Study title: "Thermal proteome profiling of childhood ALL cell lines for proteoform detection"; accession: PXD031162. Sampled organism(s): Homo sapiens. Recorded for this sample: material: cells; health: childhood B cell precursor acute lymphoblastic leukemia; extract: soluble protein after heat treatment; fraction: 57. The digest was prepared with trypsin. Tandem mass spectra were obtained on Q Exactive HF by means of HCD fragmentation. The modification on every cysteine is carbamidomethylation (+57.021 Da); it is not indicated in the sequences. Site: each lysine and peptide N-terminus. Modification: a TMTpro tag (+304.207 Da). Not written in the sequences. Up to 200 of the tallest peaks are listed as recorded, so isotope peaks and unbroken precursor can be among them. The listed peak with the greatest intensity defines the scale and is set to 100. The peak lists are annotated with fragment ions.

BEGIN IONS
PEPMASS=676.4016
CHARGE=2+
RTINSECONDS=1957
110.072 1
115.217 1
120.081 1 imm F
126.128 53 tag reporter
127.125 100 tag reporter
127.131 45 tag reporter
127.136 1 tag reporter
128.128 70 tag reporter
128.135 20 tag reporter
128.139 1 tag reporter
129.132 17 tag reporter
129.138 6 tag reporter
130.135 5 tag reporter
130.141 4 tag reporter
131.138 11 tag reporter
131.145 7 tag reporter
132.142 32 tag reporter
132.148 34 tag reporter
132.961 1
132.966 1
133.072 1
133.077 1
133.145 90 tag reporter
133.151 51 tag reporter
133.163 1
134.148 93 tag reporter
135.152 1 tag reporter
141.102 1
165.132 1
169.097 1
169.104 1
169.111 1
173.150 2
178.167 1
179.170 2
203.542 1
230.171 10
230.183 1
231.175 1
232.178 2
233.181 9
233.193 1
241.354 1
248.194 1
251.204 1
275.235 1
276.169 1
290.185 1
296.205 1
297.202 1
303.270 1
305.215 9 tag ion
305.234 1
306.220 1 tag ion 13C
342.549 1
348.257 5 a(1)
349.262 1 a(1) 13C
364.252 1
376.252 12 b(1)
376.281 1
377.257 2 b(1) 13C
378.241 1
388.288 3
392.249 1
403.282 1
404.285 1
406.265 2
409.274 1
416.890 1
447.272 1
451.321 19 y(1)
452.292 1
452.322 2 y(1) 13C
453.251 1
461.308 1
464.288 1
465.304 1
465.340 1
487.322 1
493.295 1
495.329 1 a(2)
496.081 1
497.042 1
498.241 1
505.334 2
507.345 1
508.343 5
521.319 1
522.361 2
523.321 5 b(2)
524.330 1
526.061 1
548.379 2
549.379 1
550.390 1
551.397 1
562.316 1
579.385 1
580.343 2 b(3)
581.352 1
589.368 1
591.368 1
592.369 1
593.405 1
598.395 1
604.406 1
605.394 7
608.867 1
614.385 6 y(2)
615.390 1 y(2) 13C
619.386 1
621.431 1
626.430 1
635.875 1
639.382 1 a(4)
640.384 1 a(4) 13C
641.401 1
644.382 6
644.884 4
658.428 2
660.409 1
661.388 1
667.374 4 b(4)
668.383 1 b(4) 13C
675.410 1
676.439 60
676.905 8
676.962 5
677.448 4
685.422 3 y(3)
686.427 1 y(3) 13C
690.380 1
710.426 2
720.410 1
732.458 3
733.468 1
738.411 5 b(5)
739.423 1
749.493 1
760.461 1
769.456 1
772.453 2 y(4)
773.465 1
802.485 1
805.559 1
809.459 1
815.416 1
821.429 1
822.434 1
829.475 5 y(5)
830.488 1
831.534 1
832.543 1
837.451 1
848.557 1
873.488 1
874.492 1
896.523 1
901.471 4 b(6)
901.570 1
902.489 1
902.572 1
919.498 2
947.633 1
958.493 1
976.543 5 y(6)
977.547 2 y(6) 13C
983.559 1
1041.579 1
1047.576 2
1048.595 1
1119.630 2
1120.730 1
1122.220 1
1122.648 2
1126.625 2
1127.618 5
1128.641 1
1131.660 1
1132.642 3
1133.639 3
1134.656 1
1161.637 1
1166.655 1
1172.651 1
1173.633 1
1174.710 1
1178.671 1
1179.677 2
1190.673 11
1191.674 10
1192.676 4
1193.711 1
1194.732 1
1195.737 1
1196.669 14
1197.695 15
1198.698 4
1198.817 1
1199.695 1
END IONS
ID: AFGSAYK (0.99)
Elemental formula: C51[13C]14H100N10[15N]4O16; Share of listed intensity explained: 71%; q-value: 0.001; Termini: one end was not made by the enzyme